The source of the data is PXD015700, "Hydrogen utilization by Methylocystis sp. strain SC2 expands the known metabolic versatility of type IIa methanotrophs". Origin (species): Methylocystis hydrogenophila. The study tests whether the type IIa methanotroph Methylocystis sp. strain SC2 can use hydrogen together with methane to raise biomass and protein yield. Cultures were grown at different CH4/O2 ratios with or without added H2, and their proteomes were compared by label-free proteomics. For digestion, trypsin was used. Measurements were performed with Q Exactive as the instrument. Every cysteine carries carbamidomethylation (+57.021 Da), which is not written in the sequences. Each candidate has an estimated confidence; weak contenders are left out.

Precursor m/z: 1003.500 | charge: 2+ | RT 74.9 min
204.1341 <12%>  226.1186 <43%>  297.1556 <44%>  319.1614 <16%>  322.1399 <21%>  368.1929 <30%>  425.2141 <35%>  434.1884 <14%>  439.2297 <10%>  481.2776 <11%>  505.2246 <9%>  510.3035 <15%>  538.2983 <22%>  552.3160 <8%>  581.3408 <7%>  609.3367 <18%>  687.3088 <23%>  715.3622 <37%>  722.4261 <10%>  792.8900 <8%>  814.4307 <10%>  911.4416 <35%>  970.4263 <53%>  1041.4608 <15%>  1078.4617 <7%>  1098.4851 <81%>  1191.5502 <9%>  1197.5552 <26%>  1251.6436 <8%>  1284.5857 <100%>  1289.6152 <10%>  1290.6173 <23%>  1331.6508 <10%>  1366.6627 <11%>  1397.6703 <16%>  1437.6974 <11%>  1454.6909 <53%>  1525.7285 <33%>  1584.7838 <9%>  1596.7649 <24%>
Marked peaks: nothing assigned
Suggested sequence: unassigned
Measured neutral mass: 2004.985 Da